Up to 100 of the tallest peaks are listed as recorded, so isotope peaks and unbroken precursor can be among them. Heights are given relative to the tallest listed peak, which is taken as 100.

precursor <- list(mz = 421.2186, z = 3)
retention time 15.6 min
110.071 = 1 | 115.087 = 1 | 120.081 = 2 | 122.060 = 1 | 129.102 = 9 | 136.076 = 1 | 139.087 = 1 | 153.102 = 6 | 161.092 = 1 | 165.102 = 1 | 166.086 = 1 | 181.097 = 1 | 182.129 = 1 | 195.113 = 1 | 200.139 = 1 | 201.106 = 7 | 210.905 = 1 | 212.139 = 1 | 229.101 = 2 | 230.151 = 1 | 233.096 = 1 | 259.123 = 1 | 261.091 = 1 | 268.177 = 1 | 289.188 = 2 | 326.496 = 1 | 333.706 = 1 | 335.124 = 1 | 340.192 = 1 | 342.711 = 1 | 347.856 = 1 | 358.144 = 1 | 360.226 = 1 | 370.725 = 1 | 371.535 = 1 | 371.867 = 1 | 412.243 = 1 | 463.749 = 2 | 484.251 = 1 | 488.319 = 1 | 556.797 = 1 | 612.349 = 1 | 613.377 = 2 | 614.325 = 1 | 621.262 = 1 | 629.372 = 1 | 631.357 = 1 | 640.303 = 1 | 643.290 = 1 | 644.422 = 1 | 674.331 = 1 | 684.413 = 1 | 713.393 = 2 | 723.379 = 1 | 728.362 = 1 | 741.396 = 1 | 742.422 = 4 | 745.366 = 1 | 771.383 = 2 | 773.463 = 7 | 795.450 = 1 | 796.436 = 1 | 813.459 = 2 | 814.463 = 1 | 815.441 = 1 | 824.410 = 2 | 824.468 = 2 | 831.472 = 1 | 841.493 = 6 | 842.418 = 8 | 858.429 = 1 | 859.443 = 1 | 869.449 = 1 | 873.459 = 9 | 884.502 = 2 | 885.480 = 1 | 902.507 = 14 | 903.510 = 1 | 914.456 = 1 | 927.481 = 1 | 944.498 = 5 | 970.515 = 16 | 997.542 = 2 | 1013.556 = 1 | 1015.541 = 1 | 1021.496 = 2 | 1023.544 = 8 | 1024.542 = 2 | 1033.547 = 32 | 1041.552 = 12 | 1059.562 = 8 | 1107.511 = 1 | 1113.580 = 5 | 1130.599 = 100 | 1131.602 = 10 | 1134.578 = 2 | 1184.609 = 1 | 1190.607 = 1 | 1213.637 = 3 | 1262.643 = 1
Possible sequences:
* MPMEERKAKAA (0.99)
PTMs: none
Chemical formula: C52H92N16O16S2
Calculated monoisotopic mass: 1260.6319 Da
Error: +1.7 ppm
Share of listed intensity explained: 57%
Protein: Protein SDA1 homolog (SDAD1, Q9NVU7)
Protein positions: 533-543
Protein's organism: Homo sapiens
Order not shown by the fragments: none
Fragment annotation:
161.092 y(2)
200.139 int(KA)
201.106 a(2)
229.101 b(2)
233.096 int(ME-CO)
261.091 int(ME)
289.188 y(3)
358.144 int(PME)
360.226 y(4)
488.319 y(5)
556.797 y(10)-H2O++
643.290 int(PMEER)
644.422 y(6)
771.383 int(PMEERK)
773.463 y(7)
884.502 y(8)-H2O
885.480 y(8)-NH3
902.507 y(8)
903.510 y(8) 13C
1015.541 y(9)-H2O
1033.547 y(9)
1113.580 y(10)-NH3
1130.599 y(10)
1131.602 y(10) 13C

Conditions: The biological source of the sample is Homo sapiens. The sample: material: primary tumor tissue (colon); clinical group: colorectal adenocarcinoma; extract: HLA class I peptides (W6/32 immunoprecipitation). The peptides were not produced by a protease digestion step. The instrument was Orbitrap Ascend.